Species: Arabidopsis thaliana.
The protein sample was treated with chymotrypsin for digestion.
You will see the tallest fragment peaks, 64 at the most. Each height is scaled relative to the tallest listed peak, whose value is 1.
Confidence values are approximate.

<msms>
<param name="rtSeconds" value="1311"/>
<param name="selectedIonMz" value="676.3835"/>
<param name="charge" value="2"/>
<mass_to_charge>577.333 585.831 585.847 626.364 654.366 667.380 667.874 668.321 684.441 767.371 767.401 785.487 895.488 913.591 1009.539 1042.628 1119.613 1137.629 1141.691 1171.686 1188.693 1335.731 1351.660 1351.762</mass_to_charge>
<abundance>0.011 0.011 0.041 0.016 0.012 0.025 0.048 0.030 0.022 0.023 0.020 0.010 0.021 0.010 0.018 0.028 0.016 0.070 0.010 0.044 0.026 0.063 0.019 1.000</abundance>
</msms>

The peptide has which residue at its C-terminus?
That is tyrosine (Y).

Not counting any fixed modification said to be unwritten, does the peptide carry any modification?
No, there is none to report.

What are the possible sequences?
TLKNKVTKEQY (prob. 0.99)

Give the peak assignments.
577.33  b10-NH3++
585.85  b10++
667.38  p-H2O++
667.87  p-NH3++
668.32  y5+
684.44  b6+
767.40  y6+
785.49  b7+
895.49  y7+
913.59  b8+
1009.54  y8+
1042.63  b9+
1119.61  y9-H2O+
1137.63  y9+
1351.76  p+

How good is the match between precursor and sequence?
Theoretical m/z 676.3826; mass error +1.3 ppm.

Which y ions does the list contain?
y5, y6, y7, y8 and y9.